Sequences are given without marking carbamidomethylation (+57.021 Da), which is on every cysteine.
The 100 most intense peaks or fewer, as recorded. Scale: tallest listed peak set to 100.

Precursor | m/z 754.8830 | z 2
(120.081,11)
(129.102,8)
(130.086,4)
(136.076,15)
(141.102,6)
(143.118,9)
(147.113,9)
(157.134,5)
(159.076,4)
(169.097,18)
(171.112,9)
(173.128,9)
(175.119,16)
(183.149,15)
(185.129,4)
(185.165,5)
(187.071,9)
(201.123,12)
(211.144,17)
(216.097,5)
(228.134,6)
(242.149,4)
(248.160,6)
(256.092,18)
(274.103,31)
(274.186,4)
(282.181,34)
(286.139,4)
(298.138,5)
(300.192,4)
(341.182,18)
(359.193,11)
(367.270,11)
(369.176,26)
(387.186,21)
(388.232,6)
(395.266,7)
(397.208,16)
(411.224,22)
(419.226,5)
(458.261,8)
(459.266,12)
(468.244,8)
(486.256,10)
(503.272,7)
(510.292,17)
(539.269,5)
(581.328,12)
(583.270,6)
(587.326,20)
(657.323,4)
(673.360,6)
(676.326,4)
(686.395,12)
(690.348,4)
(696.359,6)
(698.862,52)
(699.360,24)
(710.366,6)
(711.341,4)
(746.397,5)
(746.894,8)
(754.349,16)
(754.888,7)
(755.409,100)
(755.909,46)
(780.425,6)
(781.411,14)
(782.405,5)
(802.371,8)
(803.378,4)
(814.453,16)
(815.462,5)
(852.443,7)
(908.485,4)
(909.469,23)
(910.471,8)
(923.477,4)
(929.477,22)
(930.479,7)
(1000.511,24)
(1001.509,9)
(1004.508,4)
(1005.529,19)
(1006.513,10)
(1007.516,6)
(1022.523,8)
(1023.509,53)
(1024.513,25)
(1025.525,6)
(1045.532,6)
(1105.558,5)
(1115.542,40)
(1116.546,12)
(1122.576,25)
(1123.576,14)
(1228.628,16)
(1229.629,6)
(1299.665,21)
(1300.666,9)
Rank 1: ADSLVNGAAQ[Deamidated]AVYTK
P(correct): 0.99
Elemental formula: C65H105N17O24
Intensity explained: 36%
Cleavages seen: 13 of 14
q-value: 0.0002
Measured neutral mass: 1507.751 Da
Order not fixed by the main ion series: A1-D2
Fragment matches: y1-H2O = 129.102, y1-NH3 = 130.086, immonium Y = 136.076, y1 = 147.113, a2 = 159.076, b2 = 187.071, y2 = 248.160, b3-H2O = 256.092, b3 = 274.103, int SLV-H2O = 282.181, int SLV = 300.192, a4 = 359.193, b4-H2O = 369.176, b4 = 387.186, y3 = 411.224, a5 = 458.261, b5-H2O = 468.244, b5 = 486.256, y4 = 510.292, y5 = 581.328, b6-NH3 = 583.270, b7 = 657.323, y6 = 710.366, y7 = 781.411, y8 = 852.443, y9 = 909.469, y9 M+1 = 910.471, y10 = 1023.509, y10 M+1 = 1024.513, y10 M+2 = 1025.525, y11-NH3 = 1105.558, y11 = 1122.576, y11 M+1 = 1123.576

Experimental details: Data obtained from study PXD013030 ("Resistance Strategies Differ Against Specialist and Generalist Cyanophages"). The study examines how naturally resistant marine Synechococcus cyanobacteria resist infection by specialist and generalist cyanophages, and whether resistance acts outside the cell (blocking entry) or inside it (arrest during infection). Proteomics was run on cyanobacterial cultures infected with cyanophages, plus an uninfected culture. The sample: organism: Synechococcus; treatment: cyanophage infection. Digestion: trypsin. Precursors were fragmented using HCD; instrument: Q Exactive.